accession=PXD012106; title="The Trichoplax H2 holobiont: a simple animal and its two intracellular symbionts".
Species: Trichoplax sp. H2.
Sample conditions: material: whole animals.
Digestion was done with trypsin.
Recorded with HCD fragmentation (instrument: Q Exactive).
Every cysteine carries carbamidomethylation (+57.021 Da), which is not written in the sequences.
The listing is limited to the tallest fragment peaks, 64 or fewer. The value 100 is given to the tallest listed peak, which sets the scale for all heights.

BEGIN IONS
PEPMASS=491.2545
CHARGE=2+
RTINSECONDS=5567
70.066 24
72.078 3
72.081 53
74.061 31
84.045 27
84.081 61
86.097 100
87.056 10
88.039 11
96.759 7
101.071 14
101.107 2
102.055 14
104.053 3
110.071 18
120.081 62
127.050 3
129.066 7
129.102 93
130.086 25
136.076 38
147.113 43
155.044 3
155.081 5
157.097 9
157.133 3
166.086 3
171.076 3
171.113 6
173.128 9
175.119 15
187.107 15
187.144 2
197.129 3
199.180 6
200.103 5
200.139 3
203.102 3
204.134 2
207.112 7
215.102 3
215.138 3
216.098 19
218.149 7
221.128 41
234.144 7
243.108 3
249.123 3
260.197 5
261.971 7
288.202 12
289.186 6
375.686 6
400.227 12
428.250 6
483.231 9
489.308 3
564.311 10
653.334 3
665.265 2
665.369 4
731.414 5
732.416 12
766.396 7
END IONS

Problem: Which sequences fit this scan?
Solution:
#1 TNTTFEIR (confident, 98%)

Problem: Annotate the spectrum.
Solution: 175.119 y1 | 288.202 y2 | 564.311 y4 | 665.369 y5 | 766.396 y6 | 216.098 b2 | 74.061 a1 | 84.045 imm. E-H2O | 86.097 imm. L/I | 87.056 imm. N | 102.055 imm. E | 120.081 imm. F

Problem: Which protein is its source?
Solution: PDZ domain-containing protein (TRIADDRAFT_24172, B3RV62, Trichoplax adhaerens), residues 256 to 263.

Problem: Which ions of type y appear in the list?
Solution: y1, y2, y4, y5 and y6.